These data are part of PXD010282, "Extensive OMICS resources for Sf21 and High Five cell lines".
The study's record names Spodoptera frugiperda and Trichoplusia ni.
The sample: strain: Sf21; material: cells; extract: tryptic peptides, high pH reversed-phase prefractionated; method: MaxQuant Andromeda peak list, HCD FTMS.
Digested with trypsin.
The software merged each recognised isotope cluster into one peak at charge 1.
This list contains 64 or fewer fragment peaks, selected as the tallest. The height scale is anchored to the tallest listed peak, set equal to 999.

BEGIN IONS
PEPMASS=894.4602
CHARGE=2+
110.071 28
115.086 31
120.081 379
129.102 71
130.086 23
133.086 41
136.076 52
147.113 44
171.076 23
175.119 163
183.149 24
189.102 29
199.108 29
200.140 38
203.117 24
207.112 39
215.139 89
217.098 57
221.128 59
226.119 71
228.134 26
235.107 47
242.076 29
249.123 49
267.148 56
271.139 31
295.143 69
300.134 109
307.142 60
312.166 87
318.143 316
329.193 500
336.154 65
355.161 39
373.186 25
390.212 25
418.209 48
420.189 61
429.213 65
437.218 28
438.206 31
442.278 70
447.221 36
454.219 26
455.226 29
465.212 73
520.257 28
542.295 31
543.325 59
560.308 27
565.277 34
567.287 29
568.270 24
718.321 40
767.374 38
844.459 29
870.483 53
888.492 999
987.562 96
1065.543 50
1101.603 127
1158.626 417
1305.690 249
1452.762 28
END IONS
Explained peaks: 120.081 imm(F); 175.119 y1; 199.108 PT internal; 207.112 a2; 215.139 TI internal; 217.098 b2-18; 221.128 TF-28 internal; 235.107 b2; 249.123 TF internal; 267.148 FF-28 internal; 271.139 GNV internal; 295.143 FF internal; 312.166 y3-17; 318.143 b3-18; 329.193 y3; 336.154 b3; 418.209 FGNV internal; 442.278 y4; 447.221 PTFT internal; 465.212 b4-18; 542.295 y10-18^2; 543.325 y5; 560.308 PTFTI internal; 870.483 y8-18; 888.492 y8; 987.562 y9; 1101.603 y10; 1158.626 y11; 1305.690 y12; 1452.762 y13
Peptide call: FSTFFGNVPTFTIPGR - 99%
Modified residues: none
Molecular formula: C86H122N20O22
Calculated mass: 1786.9043 Da
Error: +0.9 ppm
Backbone bonds with an ion: 11 of 15
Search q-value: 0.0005
Residues whose order the peaks leave open: F1-S2, P9-F11, P14-G15